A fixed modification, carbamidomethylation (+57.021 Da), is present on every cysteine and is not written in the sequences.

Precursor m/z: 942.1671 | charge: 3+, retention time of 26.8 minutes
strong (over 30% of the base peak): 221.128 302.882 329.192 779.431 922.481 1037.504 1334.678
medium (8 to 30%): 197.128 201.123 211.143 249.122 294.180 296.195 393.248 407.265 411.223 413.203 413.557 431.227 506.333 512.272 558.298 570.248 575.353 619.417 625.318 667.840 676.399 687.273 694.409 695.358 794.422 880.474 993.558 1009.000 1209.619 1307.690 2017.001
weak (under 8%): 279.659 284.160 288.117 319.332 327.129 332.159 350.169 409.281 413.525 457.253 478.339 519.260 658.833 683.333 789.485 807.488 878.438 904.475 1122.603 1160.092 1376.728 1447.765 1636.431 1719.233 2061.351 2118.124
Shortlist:
- LPPVVLSTPQGTGELPSIDGAVHTQPGR as its M+1 isotope: 80%
- LPPVVLSTPQ[Deamidated]GTGELPSIDGAVHTQPGR: 5%
A deamidated peptide is hard to tell from a heavier isotope of the unmodified one.
Organism: Mus musculus
Precursor neutral mass: 2823.479 Da (M+1 peak)
Marked peaks, assuming the first:
1334.68	y13
922.48	y9
329.19	y3
1037.50	y10
506.33	b5
1009.00	y20^2
393.25	int PPVV
667.84	y13^2
695.36	y6
558.30	y5
407.27	b4
294.18	int PPV
619.42	b6
570.25	int PQGTGE
2017.00	y20
296.20	int PVV
413.20	int PSID
211.14	b2
201.12	int LS
197.13	int PV
794.42	y7
1447.77	y14
1376.73	b14
478.34	a5
409.28	int PVVL
789.49	b8-H2O
807.49	b8
658.83	y13-H2O^2
904.48	y9-H2O
288.12	int TGE
457.25	y4
519.26	y10^2

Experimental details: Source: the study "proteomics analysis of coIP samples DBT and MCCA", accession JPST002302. The sample derives from Mus musculus. Sample conditions: treatment: anti-MCCA antibody pull-down. Proteins were subjected to digestion with trypsin. MS instrument: Q Exactive | fragmentation: HCD.